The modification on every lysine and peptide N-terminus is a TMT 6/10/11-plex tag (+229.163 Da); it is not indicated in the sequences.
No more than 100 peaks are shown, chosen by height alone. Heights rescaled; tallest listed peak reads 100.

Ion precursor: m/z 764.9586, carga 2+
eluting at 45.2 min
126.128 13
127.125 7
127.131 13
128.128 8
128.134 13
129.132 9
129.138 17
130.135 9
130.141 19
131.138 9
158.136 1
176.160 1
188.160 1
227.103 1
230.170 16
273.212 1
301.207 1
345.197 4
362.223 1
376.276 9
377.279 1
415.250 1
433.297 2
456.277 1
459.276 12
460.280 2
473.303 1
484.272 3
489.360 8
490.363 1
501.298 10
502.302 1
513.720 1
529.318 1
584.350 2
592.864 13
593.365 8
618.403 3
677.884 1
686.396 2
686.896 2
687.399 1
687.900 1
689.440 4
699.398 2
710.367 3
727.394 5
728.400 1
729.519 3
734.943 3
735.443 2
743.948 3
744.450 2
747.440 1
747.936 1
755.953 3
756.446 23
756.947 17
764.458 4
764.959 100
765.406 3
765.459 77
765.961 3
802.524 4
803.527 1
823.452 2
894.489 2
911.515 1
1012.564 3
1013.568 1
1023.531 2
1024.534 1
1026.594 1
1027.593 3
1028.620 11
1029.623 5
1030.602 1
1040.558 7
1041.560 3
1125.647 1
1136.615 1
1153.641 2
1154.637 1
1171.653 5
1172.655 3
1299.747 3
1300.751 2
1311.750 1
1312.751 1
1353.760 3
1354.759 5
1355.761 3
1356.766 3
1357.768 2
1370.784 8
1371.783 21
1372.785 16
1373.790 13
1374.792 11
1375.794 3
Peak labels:
ion	m/z
y1	376.276
y2	489.360
y3	618.403
y4	689.440
y5	802.524
y7	1028.620
y8^2+	592.864
b1	345.197
b2	501.298
b4	727.394
b6	911.515
b7	1040.558
b8	1153.641
y8-NH3^2+	584.350
b2-NH3	484.272
b4-NH3	710.367
b5-NH3	823.452
b6-NH3	894.489
b7-NH3	1023.531
b8-NH3	1136.615
a2	473.303
a4	699.398
a7	1012.564
a8	1125.647
precursor-H2O^2+	755.953
precursor-NH3^2+	756.446
precursor^2+	764.959
PE internal	227.103
cleaved tag	230.170
reporter	126.128
reporter	127.125
reporter	127.131
reporter	128.128
reporter	128.134
reporter	129.132
reporter	129.138
reporter	130.135
reporter	130.141
reporter	131.138
y1 13C	377.279
y2 13C	490.363
b2 13C	502.302
y8^2+ 13C	593.365
b4 13C	728.400
precursor-NH3^2+ 13C	756.947
precursor^2+ 13C	765.459
precursor^2+ 13C2	765.961
y5 13C	803.527
a7 13C	1013.568
b7-NH3 13C	1024.534
y7 13C	1029.623
b7 13C	1041.560
b8 13C	1154.637
Likeliest peptide: DRPEIAELK
Estimated confidence: 99%
Lower-ranked matches: -
Mods: only the fixed ones
Calculated monoisotopic mass: 1527.9026 Da
Mass error: +0.0 ppm
Share of listed intensity explained: 75%
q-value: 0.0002
Observed mass: 1527.903 Da

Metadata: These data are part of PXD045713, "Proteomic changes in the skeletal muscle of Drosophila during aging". Biological source: Drosophila melanogaster. The sample: run type: fraction series; strain: w1118; material: thorax (skeletal muscle), male; mixed conditions: age 1 week and 8 weeks; fraction: 8. The peptides come from proteins digested with trypsin. Measured on Orbitrap Fusion (HCD).